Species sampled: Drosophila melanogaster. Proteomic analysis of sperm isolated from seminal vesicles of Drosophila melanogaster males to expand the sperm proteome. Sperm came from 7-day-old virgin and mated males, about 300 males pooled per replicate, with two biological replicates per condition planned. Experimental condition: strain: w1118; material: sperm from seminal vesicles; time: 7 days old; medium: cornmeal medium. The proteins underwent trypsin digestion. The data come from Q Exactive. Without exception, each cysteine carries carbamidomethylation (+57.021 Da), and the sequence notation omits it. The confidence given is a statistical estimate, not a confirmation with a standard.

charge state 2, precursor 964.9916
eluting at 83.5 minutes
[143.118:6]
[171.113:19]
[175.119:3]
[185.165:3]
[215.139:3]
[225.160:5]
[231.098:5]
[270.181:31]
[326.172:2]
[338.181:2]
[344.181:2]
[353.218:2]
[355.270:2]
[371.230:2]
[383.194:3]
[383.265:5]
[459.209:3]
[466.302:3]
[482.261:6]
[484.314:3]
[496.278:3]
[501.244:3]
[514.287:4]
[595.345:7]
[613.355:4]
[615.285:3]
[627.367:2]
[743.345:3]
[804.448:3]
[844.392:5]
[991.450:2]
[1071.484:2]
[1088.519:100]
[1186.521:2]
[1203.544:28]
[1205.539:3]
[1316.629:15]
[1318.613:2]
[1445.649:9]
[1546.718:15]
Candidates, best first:
  AVVITELDPFTQNYYR - near certain
Formula: C89H133N21O27 | Monoisotopic mass: 1927.9680 Da | Precursor mass error: +0.3 ppm | Bonds covered: 14 of 15 | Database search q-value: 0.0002 | Precursor neutral mass: 1927.969 Da
Labelled peaks:
ion	m/z
y1	175.119
y2	338.181
y3	501.244
y4	615.285
y5	743.345
y6	844.392
y7	991.450
y8	1088.519
y9	1203.544
y10	1316.629
y12	1546.718
b2	171.113
b3	270.181
b4	383.265
b5	484.314
b6	613.355
y8-NH3	1071.484
y9-NH3	1186.521
b5-H2O	466.302
b6-H2O	595.345
a2	143.118
a4	355.270
internal IT	215.139
internal TE	231.098
internal LDP	326.172
internal ITE	344.181
internal TELD	459.209